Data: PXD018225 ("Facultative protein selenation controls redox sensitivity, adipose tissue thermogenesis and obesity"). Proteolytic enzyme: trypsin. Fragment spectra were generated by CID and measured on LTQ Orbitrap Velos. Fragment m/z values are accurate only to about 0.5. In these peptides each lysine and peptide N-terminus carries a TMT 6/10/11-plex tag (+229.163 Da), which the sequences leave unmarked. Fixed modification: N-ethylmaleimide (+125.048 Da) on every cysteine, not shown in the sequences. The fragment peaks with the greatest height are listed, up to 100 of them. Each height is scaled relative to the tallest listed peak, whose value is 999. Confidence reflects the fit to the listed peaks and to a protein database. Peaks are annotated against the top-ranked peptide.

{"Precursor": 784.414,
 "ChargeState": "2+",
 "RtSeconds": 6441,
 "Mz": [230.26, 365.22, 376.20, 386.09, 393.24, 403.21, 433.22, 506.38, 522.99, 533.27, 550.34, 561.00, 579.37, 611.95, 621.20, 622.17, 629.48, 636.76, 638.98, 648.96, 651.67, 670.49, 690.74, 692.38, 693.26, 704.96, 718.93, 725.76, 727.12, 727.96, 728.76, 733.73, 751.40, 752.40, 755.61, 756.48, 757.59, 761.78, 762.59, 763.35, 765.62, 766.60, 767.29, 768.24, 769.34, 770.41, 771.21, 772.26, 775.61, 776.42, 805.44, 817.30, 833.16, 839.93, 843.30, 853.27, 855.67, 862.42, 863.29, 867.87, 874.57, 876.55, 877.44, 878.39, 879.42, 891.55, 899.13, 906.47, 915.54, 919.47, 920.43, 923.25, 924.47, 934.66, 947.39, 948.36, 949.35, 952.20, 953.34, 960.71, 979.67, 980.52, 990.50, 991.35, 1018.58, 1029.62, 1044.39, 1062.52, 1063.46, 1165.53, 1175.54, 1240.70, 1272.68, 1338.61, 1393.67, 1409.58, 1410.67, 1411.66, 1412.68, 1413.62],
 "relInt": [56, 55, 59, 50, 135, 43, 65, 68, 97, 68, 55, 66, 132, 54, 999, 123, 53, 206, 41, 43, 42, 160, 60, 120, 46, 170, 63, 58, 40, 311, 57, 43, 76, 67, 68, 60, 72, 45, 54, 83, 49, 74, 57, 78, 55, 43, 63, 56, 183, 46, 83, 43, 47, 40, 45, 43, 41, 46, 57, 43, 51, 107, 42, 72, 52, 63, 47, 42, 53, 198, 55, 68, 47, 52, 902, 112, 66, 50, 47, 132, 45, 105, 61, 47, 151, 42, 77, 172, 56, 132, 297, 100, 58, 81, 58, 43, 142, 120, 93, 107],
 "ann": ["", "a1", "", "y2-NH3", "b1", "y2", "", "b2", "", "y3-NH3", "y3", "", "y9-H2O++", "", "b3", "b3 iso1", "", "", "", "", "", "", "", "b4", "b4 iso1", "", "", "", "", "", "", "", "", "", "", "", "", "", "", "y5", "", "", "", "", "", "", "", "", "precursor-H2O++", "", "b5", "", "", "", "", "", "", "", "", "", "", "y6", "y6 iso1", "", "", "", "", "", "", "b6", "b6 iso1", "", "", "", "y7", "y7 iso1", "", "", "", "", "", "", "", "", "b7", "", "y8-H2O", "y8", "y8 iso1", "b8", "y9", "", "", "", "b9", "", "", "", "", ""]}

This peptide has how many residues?
10 residues long.

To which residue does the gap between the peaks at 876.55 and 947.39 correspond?
Gap of 70.84 observed, consistent with residue mass 71.04 for alanine (A).

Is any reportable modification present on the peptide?
No, none to report.

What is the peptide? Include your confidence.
{"YLDALNVFCR": "firm, 99%"}

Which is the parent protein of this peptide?
Granule associated Rac and RHOG effector 1 (Garre1, Q8C5X1), residues 83 to 92.

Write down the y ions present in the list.
y2, y3, y5, y6, y7, y8 and y9.